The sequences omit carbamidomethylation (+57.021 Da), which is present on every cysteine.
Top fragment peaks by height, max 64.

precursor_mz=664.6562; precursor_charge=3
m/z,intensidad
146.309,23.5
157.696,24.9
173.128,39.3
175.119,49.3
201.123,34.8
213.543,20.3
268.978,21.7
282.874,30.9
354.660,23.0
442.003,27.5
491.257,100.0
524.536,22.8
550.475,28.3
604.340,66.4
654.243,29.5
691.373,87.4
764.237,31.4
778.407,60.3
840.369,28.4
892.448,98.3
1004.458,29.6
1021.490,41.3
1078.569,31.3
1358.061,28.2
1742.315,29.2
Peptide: VTDNADELIENSSLTSQR
Certainty: 0.90
Explained intensity: 63% | Cleavages seen: 8 of 17 | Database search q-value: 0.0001 | Species: Sparus aurata | Order not fixed by the main ion series: V1-T2, D3-I9, T15-Q17
Peak labels: 175.119 y(1) | 491.257 y(4) | 604.340 y(5) | 691.373 y(6) | 778.407 y(7) | 892.448 y(8) | 1021.490 y(9) | 201.123 b(2) | 1004.458 y(9)-NH3 | 840.369 b(8)-H2O | 173.128 a(2)

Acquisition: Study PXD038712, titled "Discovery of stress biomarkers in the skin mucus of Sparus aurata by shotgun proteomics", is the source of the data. Organism of origin: Sparus aurata. Sample details: material: skin mucus; treatment: hypoxia. Protein digestion was performed with trypsin. The instrument used was Q Exactive.